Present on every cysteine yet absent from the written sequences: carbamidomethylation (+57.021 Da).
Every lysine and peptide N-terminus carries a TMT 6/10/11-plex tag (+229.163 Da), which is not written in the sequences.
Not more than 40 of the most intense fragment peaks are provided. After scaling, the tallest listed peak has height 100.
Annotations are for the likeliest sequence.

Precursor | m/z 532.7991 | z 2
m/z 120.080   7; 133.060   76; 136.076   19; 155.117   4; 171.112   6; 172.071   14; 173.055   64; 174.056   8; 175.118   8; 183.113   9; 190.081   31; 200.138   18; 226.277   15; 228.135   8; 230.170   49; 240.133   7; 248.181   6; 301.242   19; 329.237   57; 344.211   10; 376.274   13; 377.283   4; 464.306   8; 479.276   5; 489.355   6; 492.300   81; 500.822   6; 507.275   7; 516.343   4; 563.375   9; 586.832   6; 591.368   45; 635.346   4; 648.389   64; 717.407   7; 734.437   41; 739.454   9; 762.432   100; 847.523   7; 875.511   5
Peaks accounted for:
m/z 133.060: y1 +N
m/z 190.081: y2 +G
m/z 329.237: b1 +V
m/z 492.300: b2 +Y
m/z 591.368: b3 +V
m/z 648.389: b4 +G
m/z 762.432: b5 +N
m/z 875.511: b6 +L
m/z 172.071: y2-18
m/z 173.055: y2-17
m/z 301.242: a1
m/z 464.306: a2
m/z 563.375: a3
m/z 734.437: a5
m/z 847.523: a6
m/z 171.112: internal LG
m/z 200.138: internal NL-28
m/z 228.135: internal NL
m/z 136.076: Imm-Y
m/z 230.170: cleaved tag
m/z 174.056: y2-17 13C
Peptide call: VYVGNLGN
Assignment confidence: very strong
PTMs: only the fixed ones | Formula: C45[13C]4H78N11[15N]O14 | Theoretical neutral mass: 1063.5865 Da | Cleavages seen: 7 of 7 | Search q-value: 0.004 | Protein match: Serine/arginine-rich splicing factor 3 (SRSF3, P84103) | Residues: 12-19 | Species: Homo sapiens | Neutral mass: 1063.584 Da

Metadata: Taxonomy: Homo sapiens. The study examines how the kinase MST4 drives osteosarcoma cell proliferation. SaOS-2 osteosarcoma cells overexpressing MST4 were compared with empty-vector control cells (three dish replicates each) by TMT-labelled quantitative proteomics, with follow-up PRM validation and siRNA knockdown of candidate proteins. Cell pellets lysed in SDT buffer, FASP trypsin digestion, TMT 6-plex labelling, high-pH reverse-phase fractionation, nanoLC C18 separation, Orbitrap data-dependent top10 HCD acquisition in positive mode. Experimental condition: strain: SaOS-2; material: osteosarcoma cells; tmt mix: MST4 overexpression and empty vector control, three replicates each. The digestion used trypsin. Mass spectrometer Orbitrap Fusion, fragmentation HCD.